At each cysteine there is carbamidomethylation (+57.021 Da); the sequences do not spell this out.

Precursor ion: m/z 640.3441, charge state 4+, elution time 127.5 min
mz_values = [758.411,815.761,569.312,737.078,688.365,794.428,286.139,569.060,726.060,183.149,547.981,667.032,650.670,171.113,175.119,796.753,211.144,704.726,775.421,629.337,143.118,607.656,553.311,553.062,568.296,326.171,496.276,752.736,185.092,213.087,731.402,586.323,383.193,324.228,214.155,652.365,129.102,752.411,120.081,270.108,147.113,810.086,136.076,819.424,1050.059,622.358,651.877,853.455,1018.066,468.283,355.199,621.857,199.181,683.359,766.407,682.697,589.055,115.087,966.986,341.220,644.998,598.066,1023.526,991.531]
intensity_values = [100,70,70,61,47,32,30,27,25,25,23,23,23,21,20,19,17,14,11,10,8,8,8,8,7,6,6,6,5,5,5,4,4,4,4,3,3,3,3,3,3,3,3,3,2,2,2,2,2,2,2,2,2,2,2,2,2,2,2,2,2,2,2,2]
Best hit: IGDPLLEDTRM(+15.99)GPLINRPHLER (99%)
PTMs: oxidation on M11
Elemental formula: C110H184N34O34S
Source protein: 4-trimethylaminobutyraldehyde dehydrogenase (ALDH9A1, P49189)
Organism: Homo sapiens
Residues the ladder does not order: T9-I15, N16-E21
Explained peaks: y1 +R = 175.119, y14 3+ = 569.312, y15 3+ +D = 607.656, y16 3+ +E = 650.670, y17 3+ +L = 688.365, y18 3+ +L = 726.060, y19 3+ +P = 758.411, y19 4+ = 569.060, y20 3+ +D = 796.753, y21 3+ +G = 815.761, b2 +IG = 171.113, b3 +D = 286.139, b4 +P = 383.193, b5 +L = 496.276, b15 2+ = 819.424, y13-NH3 2+ = 794.428, y16-NH3 2+ = 966.986, y17-NH3 2+ = 1023.526, a2 = 143.118, a4 = 355.199, a5 = 468.283, parent 3+ = 853.455, internal-PL-CO = 183.149, internal-DP-CO = 185.092, internal-PL = 211.144, internal-DP = 213.087, internal-GDP = 270.108, internal-PLL = 324.228, internal-DPL = 326.171, internal-LIN = 341.220, internal-PLLED = 568.296

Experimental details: Organism: Homo sapiens. Recorded for this sample: method: Q Exactive, LC-MS/MS. Digestion of the proteins employed trypsin. For these spectra the fragmentation method was HCD.